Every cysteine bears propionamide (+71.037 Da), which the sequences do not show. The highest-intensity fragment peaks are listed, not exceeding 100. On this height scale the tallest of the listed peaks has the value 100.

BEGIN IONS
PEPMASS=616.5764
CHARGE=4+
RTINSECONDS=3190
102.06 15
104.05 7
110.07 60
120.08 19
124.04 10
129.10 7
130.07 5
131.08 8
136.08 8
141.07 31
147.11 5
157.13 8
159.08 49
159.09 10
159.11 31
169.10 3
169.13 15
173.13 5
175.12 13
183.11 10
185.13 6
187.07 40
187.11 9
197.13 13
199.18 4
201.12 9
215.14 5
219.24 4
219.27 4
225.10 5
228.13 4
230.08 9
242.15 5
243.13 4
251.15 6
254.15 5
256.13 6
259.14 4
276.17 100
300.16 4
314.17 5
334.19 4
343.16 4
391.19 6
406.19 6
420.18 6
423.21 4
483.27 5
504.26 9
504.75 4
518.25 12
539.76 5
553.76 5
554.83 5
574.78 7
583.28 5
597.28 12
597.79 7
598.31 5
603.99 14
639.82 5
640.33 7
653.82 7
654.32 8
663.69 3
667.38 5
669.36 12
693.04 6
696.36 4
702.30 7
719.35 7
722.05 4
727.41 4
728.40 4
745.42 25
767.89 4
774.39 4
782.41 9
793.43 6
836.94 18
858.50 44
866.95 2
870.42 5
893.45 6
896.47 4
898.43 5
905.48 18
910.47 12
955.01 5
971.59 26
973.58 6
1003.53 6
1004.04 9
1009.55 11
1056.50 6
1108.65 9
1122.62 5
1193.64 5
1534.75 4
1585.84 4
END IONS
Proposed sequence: GEISAPVHSSFGWHLIQLLDTR
Confidence in the match: 99%
Alternative assignments: -
PTMs: none | Monoisotopic mass: 2462.2706 Da | Mass error: +2.4 ppm | Matched intensity: 62% | Cleavages seen: 15 of 21 | Neutral mass: 2462.276 Da | Order not shown by the fragments: G1-E2, S10-W13, Q17-L19
Ion assignments:
175.12: y1+
276.17: y2+
391.19: y3+
745.42: y6+
858.50: y7+
971.59: y8+
1108.65: y9+
554.83: y9++
1585.84: y13+
793.43: y13++
836.94: y14++
905.48: y15++
603.99: y15+++
955.01: y16++
1003.53: y17++
669.36: y17+++
693.04: y18+++
722.05: y19+++
187.07: b2+
300.16: b3+
259.14: y2-NH3+
727.41: y6-H2O+
728.40: y6-NH3+
667.38: y11-H2O++
896.47: y15-H2O++
159.08: a2+
169.10: internal-AP
169.13: internal-PV-CO
173.13: internal-IS-CO
183.11: internal-IS-H2O
197.13: internal-PV
201.12: internal-IS
215.14: internal-EI-CO
225.10: internal-HS
242.15: internal-IQ
243.13: internal-EI
251.15: internal-HL
256.13: internal-SAP
334.19: internal-PVH
102.06: Imm-E
110.07: Imm-H
120.08: Imm-F
159.09: Imm-W
1004.04: y17++ iso1

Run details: The digest was prepared with trypsin. Acquisition instrument: Q Exactive.